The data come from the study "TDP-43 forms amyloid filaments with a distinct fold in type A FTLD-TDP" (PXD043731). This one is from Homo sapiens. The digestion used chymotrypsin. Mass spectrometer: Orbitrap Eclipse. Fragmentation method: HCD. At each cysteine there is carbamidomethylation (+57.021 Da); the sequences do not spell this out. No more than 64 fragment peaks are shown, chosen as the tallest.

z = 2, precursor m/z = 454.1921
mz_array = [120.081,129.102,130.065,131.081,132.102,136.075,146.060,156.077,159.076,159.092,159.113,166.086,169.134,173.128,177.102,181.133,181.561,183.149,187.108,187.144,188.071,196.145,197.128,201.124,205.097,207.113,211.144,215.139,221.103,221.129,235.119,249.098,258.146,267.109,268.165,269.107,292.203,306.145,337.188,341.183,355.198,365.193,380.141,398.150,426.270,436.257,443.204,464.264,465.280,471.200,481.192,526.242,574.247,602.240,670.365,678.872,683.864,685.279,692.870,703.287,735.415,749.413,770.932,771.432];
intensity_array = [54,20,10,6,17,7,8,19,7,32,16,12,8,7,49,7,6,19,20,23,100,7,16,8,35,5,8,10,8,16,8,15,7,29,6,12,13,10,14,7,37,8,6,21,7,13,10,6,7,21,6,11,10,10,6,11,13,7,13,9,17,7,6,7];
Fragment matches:
306.145 → y2 +TW
574.247 → y4 +HM
205.097 → b2 +GF
471.200 → b4 +EH
602.240 → b5 +M
703.287 → b6 +T
685.279 → b6-H2O
177.102 → a2
443.204 → a4
380.141 → internal EHM-H2O
398.150 → internal EHM
120.081 → imm(F)
159.092 → imm(W)
Match: GFEHMTW, 99%
Monoisotopic mass: 906.3694 Da
Matched intensity: 29%
Protein match: Ankyrin repeat domain-containing protein 13D (ANKRD13D, Q6ZTN6)
Position in protein: 162-168
Precursor neutral mass: 906.370 Da